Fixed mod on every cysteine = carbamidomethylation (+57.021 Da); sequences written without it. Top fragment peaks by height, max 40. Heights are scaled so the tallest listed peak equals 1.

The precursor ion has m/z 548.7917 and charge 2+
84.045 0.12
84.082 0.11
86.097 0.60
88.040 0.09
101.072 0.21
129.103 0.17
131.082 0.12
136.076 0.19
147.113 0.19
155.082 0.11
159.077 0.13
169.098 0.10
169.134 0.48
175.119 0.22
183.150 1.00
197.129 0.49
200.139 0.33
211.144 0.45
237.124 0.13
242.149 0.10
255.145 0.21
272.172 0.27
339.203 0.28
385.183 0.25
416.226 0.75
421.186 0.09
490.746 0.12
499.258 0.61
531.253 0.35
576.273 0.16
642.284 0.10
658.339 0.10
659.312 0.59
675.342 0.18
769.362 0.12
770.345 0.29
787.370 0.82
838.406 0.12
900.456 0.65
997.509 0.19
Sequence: VPLQQDGSPR (0.99)
Modifications: none
Calculated monoisotopic mass: 1095.5673 Da
Precursor error: +1.4 ppm
Backbone bonds with an ion: 8 of 9
Protein: Piccolo presynaptic cytomatrix protein (PCLO, A0ABI7YPI8)
Organism: Felis catus
Neutral mass: 1095.569 Da
Stretches of unproven order: G7-S8
Annotated peaks:
ion	m/z
internal PL-CO	183.150
y7	787.370
y4	416.226
y8	900.456
y9^2	499.258
imm L/I	86.097
y6	659.312
b2	197.129
a2	169.134
internal PL	211.144
y5	531.253
y7-NH3	770.345
internal PLQ	339.203
y2	272.172
y7-H2O^2	385.183
y1	175.119
imm Q	101.072
y2-NH3	255.145
y9	997.509
y7-H2O	769.362
y9-NH3^2	490.746
imm Q-NH3	84.045
y6-NH3	642.284
internal LQ	242.149
imm D	88.040

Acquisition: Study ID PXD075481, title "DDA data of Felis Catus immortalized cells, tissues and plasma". Source organism: Felis catus. Proteins were digested with trypsin. The instrument was Q Exactive HF, and the fragmentation method was HCD.